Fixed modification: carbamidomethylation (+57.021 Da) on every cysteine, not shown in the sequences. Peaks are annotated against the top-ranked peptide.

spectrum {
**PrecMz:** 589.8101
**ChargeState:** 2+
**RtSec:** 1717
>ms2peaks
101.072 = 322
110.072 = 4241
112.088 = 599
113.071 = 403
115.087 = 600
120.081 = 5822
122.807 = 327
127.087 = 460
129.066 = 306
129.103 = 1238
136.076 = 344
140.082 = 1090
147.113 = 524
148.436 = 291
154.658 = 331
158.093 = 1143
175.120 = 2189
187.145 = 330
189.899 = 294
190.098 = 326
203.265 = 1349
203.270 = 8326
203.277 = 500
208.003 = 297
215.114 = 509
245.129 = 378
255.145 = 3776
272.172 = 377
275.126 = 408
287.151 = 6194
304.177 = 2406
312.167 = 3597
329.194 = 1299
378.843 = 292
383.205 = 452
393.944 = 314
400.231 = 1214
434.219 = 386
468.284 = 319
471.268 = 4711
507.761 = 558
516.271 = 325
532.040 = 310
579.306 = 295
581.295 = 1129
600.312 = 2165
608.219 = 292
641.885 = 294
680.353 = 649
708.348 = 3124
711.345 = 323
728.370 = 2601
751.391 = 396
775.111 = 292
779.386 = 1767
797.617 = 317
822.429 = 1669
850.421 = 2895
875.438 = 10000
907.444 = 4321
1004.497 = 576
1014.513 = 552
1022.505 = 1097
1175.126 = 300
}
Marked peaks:
mz,ion
101.072,imm Q
112.088,imm R-NH3
120.081,imm F
129.066,internal AG
158.093,y1-NH3
175.120,y1
255.145,y2-NH3
272.172,y2
287.151,b2-NH3
304.177,b2
312.167,y3-NH3
329.194,y3
383.205,y4-NH3
400.231,y4
434.219,b3-NH3
471.268,y5
507.761,y9-NH3(2+)
516.271,y9(2+)
579.306,b4
581.295,precursor-NH3(2+)
600.312,y6
680.353,a5
708.348,b5
711.345,y7-NH3
728.370,y7
751.391,a6
779.386,b6
822.429,a7
850.421,b7
875.438,y8
907.444,b8
1004.497,b9
1014.513,y9-NH3
What it could be:
  FRFQEAAGPR: firm
Modifications: none; Calculated mass: 1177.5992 Da; Mass error: +5.4 ppm; Intensity explained: 72%; Bonds covered: 9 of 9; Protein's organism: Homo sapiens; Residues the ladder does not order: none

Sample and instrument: Sample from Homo sapiens. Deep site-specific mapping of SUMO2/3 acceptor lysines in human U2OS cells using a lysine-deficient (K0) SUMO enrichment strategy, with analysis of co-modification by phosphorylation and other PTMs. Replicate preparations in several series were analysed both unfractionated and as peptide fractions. Conditions of this sample: strain: U2OS; material: cells; method: Q Exactive HF; fraction: F2. Proteins were digested with trypsin. Precursor fragmentation: HCD.